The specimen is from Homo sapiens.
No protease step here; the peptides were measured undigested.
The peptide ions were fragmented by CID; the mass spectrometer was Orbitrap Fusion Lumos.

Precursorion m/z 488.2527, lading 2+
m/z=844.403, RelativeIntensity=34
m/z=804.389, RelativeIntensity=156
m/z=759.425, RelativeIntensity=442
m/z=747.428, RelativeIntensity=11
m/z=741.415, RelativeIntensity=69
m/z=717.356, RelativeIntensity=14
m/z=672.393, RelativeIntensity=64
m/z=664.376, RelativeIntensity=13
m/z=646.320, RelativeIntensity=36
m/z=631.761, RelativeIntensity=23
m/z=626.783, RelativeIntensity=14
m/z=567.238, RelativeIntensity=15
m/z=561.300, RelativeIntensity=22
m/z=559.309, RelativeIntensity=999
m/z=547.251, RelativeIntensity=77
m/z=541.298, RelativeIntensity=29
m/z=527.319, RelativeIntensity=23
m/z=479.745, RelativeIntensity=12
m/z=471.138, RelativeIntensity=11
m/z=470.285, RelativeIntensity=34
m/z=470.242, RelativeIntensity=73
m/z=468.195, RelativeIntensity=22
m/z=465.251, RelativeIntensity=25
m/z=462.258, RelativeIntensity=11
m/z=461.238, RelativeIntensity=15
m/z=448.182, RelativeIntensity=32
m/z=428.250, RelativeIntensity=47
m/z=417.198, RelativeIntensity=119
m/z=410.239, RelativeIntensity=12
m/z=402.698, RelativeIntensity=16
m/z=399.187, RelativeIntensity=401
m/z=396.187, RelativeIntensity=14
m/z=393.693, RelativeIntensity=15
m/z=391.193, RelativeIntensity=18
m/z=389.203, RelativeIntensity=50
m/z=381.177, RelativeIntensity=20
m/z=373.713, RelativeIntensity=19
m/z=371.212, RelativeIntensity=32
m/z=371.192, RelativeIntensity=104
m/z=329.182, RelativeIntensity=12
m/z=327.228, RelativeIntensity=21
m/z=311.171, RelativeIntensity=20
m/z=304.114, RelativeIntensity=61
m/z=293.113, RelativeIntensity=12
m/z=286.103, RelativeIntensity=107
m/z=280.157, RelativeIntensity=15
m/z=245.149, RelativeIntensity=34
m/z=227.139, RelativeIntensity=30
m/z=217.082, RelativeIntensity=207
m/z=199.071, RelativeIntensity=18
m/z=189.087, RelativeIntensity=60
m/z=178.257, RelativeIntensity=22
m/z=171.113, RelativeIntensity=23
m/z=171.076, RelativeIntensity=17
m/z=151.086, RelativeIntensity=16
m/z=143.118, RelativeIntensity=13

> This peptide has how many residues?
Its length is 9 residues.

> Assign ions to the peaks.
y4: 462.258
y5: 559.309
y5++: 280.157
y6: 672.393
y7: 759.425
b2: 217.082
b3: 304.114
b4: 417.198
b8: 844.403
y5-H2O: 541.298
y7-H2O: 741.415
y7-H2O++: 371.212
b2-H2O: 199.071
b3-H2O: 286.103
b4-H2O: 399.187
a2: 189.087
a4: 389.203
parent-NH3++: 479.745

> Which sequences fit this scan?
SESIPKDSL [confident, 99%]
Probably mixed in: AVSAVVHEY, 2+, precursor 487.75. Ions: b2 171.113, b4 329.182, b5 428.250, y3 448.182, b6 527.319, y4 547.251, y5 646.320, b7 664.376, y6 717.356, y7 804.389